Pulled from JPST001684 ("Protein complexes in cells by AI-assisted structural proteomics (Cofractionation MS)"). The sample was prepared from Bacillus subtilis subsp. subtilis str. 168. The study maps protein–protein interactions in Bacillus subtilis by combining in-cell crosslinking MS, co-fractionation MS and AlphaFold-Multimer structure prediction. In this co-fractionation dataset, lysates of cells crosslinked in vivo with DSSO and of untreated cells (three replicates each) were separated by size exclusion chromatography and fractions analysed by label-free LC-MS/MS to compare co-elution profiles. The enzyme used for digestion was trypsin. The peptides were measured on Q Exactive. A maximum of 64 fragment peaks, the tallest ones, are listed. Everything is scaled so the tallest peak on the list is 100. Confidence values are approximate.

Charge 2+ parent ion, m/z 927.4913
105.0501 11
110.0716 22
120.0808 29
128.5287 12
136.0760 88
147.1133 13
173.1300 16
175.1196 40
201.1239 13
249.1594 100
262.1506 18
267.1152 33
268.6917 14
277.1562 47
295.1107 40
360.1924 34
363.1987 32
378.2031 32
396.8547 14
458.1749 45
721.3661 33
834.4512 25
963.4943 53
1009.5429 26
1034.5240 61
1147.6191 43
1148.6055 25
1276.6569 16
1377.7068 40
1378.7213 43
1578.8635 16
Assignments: y1 +R = 175.1196 | y3 +ST = 363.1987 | y6 +MQV = 721.3661 | y7 +L = 834.4512 | y8 +E = 963.4943 | y9 +A = 1034.5240 | y10 +L = 1147.6191 | y11 +E = 1276.6569 | y12 +T = 1377.7068 | b2 +YI = 277.1562 | b3 +T = 378.2031 | b3-H2O = 360.1924 | a2 = 249.1594 | TV-CO internal = 173.1300 | TV internal = 201.1239 | immonium Y = 136.0760 | y12 13C = 1378.7213
Sequence: YITVTELAELMQVSTR [very strong]
Mods: none
Precursor mass error: +4.1 ppm
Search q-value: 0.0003
From protein: Transcriptional regulator MtlR (mtlR, P96574)
Organism: Bacillus subtilis
Order taken from the database: Y1-I2, M11-V13, S14-T15